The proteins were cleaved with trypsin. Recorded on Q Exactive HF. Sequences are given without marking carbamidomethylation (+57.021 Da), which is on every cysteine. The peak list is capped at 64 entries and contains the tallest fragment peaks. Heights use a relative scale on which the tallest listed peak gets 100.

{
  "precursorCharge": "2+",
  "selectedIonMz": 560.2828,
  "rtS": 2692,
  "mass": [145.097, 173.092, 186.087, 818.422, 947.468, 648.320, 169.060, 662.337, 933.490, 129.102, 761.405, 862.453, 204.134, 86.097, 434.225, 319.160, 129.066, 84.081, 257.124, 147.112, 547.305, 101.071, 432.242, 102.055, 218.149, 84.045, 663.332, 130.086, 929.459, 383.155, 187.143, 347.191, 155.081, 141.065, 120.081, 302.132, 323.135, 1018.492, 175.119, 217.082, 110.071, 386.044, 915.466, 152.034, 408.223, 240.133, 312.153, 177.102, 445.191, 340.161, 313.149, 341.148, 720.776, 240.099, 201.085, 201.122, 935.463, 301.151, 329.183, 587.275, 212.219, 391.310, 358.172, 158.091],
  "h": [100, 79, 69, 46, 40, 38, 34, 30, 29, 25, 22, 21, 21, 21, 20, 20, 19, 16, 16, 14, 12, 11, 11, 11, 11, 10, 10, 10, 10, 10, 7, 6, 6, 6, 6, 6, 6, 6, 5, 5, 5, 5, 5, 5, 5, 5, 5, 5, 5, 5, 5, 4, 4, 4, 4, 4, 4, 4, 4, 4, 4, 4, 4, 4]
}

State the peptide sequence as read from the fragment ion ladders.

Precursor record: m/z 560.2828 | charge 2+ | neutral mass 1118.551 Da.

From a start of water plus a proton (19.018), the y ions read from the C-terminal end:
y1 147.112: +128.094 = K
y2 218.149: +71.037 = A
y3 347.191: +129.042 = E
y4 434.225: +87.034 = S
y5 547.305: +113.080 = L/I
y6 662.337: +115.032 = D
y7 761.405: +99.068 = V
y8 818.422: +57.017 = G
y9 947.468: +129.046 = E
y10 1018.492: +71.024 = A
Step from the final y ion to the whole peptide (MH+): 101.07 = T

b ladder as read from the N-terminus, with a proton (1.007) as the base:
b2 173.092: +172.085 = a gap that fits A + T (order open)
b3 302.132: +129.040 = E

The peptide assignment is TAEGVDLSEAK, for which the calculated mass is 1118.546 Da. Telling L from I takes more than these masses.

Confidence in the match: 99%
Peak identities: 84.045 = imm. E-H2O, 84.081 = imm. K-NH3, 86.097 = imm. L/I, 102.055 = imm. E, 129.102 = y1-H2O, 130.086 = y1-NH3, 145.097 = a2, 147.112 = y1, 155.081 = b2-H2O, 173.092 = b2, 201.085 = int(AE), 201.122 = y2-NH3, 217.082 = int(SE), 218.149 = y2, 302.132 = b3, 329.183 = y3-H2O, 341.148 = b4-H2O, 347.191 = y3, 434.225 = y4, 445.191 = int(DLSE), 547.305 = y5, 662.337 = y6, 761.405 = y7, 818.422 = y8, 929.459 = y9-H2O, 947.468 = y9, 1018.492 = y10
Looks chimeric with: GQATISEIDGK, charge 2, m/z 559.79; its peaks: 186.087 = b2, 204.134 = y2, 257.124 = b3, 319.160 = y3, 358.172 = b4, 432.242 = y4, 648.320 = y6, 862.453 = y8, 933.490 = y9